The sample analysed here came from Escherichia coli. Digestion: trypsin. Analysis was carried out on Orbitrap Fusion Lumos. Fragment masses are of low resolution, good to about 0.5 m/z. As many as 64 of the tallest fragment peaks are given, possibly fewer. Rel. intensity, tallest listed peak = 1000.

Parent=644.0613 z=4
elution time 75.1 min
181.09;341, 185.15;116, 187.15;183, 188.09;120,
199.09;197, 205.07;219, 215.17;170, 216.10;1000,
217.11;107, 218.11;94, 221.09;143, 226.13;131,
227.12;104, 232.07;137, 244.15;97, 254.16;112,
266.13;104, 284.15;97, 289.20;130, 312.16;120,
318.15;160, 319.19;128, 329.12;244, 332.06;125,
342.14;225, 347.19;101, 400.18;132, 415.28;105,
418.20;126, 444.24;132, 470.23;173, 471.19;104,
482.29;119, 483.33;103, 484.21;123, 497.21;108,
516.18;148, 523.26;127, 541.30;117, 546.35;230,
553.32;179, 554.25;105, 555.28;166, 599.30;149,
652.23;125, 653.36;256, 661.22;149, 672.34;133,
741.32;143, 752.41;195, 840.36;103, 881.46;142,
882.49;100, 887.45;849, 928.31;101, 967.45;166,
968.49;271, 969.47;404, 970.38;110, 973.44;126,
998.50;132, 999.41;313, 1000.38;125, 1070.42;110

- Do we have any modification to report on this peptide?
  Yes, it bears carbamidomethylation on C5 and carbamidomethylation on C15.

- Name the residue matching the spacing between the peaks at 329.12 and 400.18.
  For a gap of 71.06, the match is alanine (A), with residue mass 71.04.

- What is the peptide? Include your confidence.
  * SQLAC(+57.02)GNLAHGFAAC(+57.02)QPEDKASLK - 0.99

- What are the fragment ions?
  199.09 [b2-NH3], 216.10 [b2], 312.16 [b3-NH3], 329.12 [b3], 347.19 [y3], 400.18 [b4], 418.20 [y4], 444.24 [y8++], 546.35 [y5], 555.28 [b11++], 661.22 [y6], 887.45 [y8], 998.50 [y9-NH3 or y19-H2O++]

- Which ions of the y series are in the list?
  y3, y4, y5, y6 and y8.

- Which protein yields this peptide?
  Phosphogluconate dehydratase (edd, P0ADF7), residues 38 to 61.